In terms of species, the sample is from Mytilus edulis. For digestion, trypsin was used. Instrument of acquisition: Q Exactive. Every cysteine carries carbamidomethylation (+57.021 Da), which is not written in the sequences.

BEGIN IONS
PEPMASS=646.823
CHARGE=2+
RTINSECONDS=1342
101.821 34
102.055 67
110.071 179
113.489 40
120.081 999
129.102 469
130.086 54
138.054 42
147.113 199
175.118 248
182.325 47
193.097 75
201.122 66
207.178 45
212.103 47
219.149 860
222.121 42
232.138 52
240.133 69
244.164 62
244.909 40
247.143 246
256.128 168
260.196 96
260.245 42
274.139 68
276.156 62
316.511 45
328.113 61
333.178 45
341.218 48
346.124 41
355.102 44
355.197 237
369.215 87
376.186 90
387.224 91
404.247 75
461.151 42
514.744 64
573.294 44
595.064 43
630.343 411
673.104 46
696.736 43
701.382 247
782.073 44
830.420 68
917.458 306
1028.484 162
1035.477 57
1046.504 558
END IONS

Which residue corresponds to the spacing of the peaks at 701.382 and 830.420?
With a residue mass of 129.043, glutamate (E) matches the gap of 129.038.

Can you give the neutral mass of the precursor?
Evaluating 2 × (m/z − 1.00728) gives 1291.631 Da.

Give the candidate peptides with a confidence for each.
1. FVESEAPEKEK, very strong, 99%

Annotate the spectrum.
immonium E	102.055
immonium F	120.081
y1-H2O	129.102
y1-NH3	130.086
y1	147.113
a2	219.149
b2	247.143
y2	276.156
int(ESE-H2O)	328.113
int(ESE)	346.124
int(PEK)	355.197
b3	376.186
y3-NH3	387.224
y3	404.247
y9-H2O++	514.744
y10++	573.294
y5	630.343
y6	701.382
y7	830.420
y8	917.458
y9-H2O	1028.484
y9	1046.504